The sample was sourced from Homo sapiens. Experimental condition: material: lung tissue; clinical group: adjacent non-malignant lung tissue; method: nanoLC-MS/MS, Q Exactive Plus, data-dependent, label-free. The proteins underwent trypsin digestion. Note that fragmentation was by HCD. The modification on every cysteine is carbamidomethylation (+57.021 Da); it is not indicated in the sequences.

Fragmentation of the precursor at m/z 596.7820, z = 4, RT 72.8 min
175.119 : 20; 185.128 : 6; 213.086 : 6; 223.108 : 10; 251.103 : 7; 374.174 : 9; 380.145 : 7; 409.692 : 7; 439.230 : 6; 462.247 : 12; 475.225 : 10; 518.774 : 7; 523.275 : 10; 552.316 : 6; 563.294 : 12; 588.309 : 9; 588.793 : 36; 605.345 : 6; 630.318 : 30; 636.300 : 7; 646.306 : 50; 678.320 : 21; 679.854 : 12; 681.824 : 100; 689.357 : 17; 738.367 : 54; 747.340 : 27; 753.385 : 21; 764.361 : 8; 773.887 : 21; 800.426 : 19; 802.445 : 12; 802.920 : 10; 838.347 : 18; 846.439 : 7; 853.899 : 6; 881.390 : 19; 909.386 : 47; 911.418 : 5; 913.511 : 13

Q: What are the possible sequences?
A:
1. RGTFTDCALAN[Deamidated]MTEQIRQDR, very strong

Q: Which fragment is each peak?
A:
y11++ 681.824
y12++ 738.367
y10++ 646.306
b8+ 909.386
y9++ 588.793
y13++ 773.887
b6+ 678.320
y1+ 175.119
a8+ 881.390
b7+ 838.347
b4+ 462.247
b5+ 563.294
y8++ 523.275
AL internal 185.128
y14++ 853.899
y15++ 911.418

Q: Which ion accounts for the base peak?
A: Peak m/z 681.824 -> y11++: the last 11 residues (ANMTEQIRQDR), charge 2+.

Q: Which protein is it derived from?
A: Collagen alpha-2(VI) chain (COL6A2, P12110), residues 130 to 149.

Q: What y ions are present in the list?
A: y1, y8, y9, y10, y11, y12, y13, y14 and y15.

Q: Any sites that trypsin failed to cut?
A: Uncut after R1 and R17; total 2.